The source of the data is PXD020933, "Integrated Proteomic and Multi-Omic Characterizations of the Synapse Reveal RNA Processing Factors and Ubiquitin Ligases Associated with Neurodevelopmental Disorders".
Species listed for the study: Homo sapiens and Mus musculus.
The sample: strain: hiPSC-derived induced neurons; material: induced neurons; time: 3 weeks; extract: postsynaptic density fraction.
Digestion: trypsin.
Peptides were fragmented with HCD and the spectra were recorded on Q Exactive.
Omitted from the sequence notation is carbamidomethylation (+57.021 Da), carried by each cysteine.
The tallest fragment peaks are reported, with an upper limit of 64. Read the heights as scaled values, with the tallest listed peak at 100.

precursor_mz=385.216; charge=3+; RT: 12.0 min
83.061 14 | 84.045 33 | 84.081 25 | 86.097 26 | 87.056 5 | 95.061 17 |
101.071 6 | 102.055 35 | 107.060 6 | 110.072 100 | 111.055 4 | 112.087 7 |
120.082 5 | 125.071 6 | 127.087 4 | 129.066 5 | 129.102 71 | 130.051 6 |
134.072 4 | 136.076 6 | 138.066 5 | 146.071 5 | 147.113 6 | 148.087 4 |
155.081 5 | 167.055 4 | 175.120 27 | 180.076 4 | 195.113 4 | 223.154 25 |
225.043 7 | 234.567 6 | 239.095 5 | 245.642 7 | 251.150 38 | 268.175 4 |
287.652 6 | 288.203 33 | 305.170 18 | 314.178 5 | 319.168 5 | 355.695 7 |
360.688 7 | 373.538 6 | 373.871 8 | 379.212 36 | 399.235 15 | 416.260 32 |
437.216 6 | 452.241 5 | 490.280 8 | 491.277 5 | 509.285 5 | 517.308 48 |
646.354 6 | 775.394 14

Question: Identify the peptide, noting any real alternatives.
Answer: HLKEETQLR, probability 99%

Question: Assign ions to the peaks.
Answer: 110.072 (immonium H), 517.308 (y4), 251.150 (b2), 379.212 (prec-H2O 3+), 102.055 (immonium E), 288.203 (y2), 84.045 (immonium E-H2O), 416.260 (y3), 175.120 (y1), 86.097 (immonium L/I), 84.081 (immonium K-NH3), 223.154 (a2), 399.235 (y3-NH3), 775.394 (y6), 490.280 (b4-H2O), 245.642 (b4-H2O 2+), 360.688 (b6-H2O 2+), 112.087 (immonium R-NH3), 101.071 (immonium Q), 646.354 (y5), 452.241 (y7 2+), 319.168 (b5 2+)

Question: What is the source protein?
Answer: Protein RUFY3 (RUFY3, Q7L099, Homo sapiens), residues 348 to 356 (other genes whose proteins hold it: 1).

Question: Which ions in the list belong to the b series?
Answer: b2 and b5.

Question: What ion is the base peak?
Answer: That's immonium H at m/z 110.072, in other words the immonium ion of histidine.